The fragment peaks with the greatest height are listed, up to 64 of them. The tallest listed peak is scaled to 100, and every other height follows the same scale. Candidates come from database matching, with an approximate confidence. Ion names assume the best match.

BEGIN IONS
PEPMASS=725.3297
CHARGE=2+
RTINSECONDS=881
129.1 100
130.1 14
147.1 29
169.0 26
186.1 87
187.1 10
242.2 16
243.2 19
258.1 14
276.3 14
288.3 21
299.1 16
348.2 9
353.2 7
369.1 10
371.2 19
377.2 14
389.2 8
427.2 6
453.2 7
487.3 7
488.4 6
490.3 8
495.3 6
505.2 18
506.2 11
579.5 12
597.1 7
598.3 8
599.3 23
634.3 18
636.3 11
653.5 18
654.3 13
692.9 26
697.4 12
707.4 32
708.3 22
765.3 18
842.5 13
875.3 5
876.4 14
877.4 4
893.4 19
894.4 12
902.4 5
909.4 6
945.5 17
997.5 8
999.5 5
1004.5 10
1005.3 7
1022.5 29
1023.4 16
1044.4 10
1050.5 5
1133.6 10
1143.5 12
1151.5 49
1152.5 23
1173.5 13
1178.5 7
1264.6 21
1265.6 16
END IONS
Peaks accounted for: 129.1 = y1-H2O; 147.1 = y1; 169.0 = b2-NH3; 186.1 = b2; 258.1 = y2-H2O; 276.3 = y2; 299.1 = b3; 377.2 = y3; 487.3 = y4-H2O; 505.2 = y4; 634.3 = y5; 765.3 = y6; 875.3 = y7-H2O; 876.4 = y7-NH3; 877.4 = y7-NH3 isotope; 893.4 = y7; 894.4 = y7 isotope; 945.5 = b8; 1004.5 = y8-H2O; 1022.5 = y8; 1023.4 = y8 isotope; 1151.5 = y9; 1152.5 = y9 isotope; 1264.6 = y10; 1265.6 = y10 isotope
Rank 1: GQIEEQMEQTEK
Assignment confidence: 0.99
Mods: none
Molecular formula: C58H96N16O25S
Precursor mass error: -0.3 ppm
Explained intensity: 56%
Bonds covered: 10 of 11
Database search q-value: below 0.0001
Neutral mass: 1448.645 Da

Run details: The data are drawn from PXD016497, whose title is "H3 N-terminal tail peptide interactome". Sample from Xenopus laevis. Sample conditions: material: egg extract; extract: biotinylated H3.3 N-terminal tail peptide pull-down, streptavidin beads. Enzyme used for proteolysis: trypsin. Fragmentation by HCD; spectra measured on Orbitrap Fusion. Fragment m/z values are accurate only to about 0.5.